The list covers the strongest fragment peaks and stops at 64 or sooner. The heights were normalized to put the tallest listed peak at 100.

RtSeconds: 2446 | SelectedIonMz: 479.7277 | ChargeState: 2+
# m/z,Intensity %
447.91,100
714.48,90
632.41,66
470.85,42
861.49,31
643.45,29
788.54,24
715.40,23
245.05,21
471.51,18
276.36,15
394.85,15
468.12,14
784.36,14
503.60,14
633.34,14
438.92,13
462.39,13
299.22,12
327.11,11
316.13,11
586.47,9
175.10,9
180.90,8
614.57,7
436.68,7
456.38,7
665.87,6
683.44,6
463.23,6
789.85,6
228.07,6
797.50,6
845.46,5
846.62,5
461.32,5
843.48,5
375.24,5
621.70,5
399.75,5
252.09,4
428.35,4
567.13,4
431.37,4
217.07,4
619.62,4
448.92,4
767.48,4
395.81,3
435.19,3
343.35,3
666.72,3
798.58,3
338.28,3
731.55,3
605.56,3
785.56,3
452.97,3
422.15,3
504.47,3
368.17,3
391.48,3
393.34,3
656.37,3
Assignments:
y1 175.10
y2 338.28
y4 586.47
y5 643.45
y6 714.48
y7 861.49
b2 245.05
b3 316.13
b7 784.36
y7-H2O 843.48
b5-H2O 456.38
a2 217.07
p-H2O++ 470.85
y6 M+1 715.40
Possible identities:
#1 PM[Oxidation]AGTFYR | firm, 99%
Mods: oxidation on M2; Mass error: +3.1 ppm; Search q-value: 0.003; Measured neutral mass: 957.441 Da; Specificity: one end was not made by the enzyme; Residues the ladder does not order: T5-F6

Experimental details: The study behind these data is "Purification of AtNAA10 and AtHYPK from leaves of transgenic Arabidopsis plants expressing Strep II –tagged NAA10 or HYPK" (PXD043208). The sample derives from Arabidopsis thaliana. Conditions of this sample: material: leaf; time: 6 weeks after germination; medium: soil, short-day; extract: Strep-Tactin XT affinity pull-down eluate. The proteins were cleaved with trypsin. Instrument: Q Exactive HF; fragmentation: CID. Expect fragment mass errors of up to 0.5 m/z.